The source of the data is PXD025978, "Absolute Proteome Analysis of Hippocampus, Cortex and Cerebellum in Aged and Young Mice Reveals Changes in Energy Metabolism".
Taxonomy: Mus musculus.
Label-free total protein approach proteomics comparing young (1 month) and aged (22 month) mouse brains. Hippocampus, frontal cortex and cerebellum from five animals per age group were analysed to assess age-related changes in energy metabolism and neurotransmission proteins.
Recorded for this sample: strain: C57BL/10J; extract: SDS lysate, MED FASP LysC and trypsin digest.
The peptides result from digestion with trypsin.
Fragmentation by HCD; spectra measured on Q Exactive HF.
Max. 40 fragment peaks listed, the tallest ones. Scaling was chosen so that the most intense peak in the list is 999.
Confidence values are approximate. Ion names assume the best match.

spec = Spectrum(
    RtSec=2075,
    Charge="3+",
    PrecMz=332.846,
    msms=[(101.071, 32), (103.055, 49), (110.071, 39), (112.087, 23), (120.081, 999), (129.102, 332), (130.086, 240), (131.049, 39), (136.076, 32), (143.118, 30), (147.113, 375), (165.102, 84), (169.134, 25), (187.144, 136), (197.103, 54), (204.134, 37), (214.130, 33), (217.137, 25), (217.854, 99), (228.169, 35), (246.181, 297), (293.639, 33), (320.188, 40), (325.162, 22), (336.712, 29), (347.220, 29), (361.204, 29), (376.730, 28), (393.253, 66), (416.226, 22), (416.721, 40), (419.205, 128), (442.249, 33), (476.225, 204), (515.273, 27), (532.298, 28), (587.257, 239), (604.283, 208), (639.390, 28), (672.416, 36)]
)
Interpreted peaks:
y1 +K 147.113
y2 +V 246.181
y3 +D 361.204
y1-H2O 129.102
y1-NH3 130.086
y2-H2O 228.169
y7-H2O++ 416.226
y7-NH3++ 416.721
int(GR) 214.130
int(RFD) 419.205
int(GRFD) 476.225
Imm-Q 101.071
Imm-R-NH3 112.087
Imm-F 120.081
Candidate sequences:
  FQGRFDVK (confidence 0.90)
Monoisotopic mass: 995.5189 Da | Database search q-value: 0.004 | Source protein: Sodium/potassium-transporting ATPase subunit beta-1 (Atp1b1, P14094) | Protein positions: 292-299 | Protein's organism: Mus musculus | Precursor neutral mass: 995.516 Da | Order not shown by the fragments: F1-F5